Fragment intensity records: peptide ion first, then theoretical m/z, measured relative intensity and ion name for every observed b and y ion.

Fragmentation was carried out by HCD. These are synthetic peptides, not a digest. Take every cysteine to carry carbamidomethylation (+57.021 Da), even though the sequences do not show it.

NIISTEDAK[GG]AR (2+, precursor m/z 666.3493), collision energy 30
175.119 4 y1
228.134 48 b2
246.156 3 y2
341.218 17 b3
428.250 3 b4
488.294 3 y3
496.244 2 y8++
552.786 5 y9++
559.331 9 y4
674.358 11 y5
803.401 14 y6
904.448 25 y7
991.480 100 y8
1086.543 2 b9
1104.564 35 y9

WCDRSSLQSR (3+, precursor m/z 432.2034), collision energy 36
175.119 33 y1
262.151 14 y2
390.210 20 y3
417.233 30 y7++
474.746 19 y8++
503.294 11 y4
554.762 100 y9++
590.326 16 y5
677.358 27 y6

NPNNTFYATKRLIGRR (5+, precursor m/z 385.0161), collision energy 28
175.119 10 y1
212.103 4 b2
326.146 3 b3
333.889 6 y8+++
357.568 40 y9+++
388.242 1 y3
411.923 100 y10+++
440.189 4 b4
449.806 3 y7++
460.946 21 y11+++
500.330 13 y8++
501.326 2 y4
535.849 20 y9++
541.237 9 b5
617.381 5 y10++